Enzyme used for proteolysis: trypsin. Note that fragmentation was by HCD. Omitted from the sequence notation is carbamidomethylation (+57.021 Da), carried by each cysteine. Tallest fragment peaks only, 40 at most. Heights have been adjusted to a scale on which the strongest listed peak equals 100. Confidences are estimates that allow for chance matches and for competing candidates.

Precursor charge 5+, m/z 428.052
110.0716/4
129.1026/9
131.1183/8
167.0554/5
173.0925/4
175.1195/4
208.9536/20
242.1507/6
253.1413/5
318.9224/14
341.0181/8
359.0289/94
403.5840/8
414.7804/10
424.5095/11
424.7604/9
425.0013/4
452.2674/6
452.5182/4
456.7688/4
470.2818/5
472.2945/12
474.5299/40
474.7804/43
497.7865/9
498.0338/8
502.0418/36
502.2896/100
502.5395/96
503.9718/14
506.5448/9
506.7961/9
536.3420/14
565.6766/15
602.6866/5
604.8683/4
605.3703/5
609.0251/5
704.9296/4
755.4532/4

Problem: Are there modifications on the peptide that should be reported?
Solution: Nope.

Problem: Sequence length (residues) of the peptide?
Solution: 18 residues in total.

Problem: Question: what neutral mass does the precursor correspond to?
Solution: By the relation M = (m/z − 1.00728) × 5, M is 2135.224 Da.

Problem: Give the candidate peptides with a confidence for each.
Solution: LQAEGKTSLHKDLKQKRR - 0.99

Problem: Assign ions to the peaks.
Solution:
  110.0716 H immonium
  175.1195 y1
  242.1507 b2
  403.5840 y9^3+
  414.7804 y6^2+
  472.2945 y7^2+
  503.9718 y12^3+
  536.3420 y8^2+
  565.6766 y14^3+
  602.6866 b16^3+
  604.8683 y9^2+
  605.3703 y9^2+ 13C
  704.9296 y11^2+
  755.4532 y12^2+

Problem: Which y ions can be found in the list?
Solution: y1, y6, y7, y8, y9, y11, y12 and y14.

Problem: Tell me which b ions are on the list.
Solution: b2 and b16.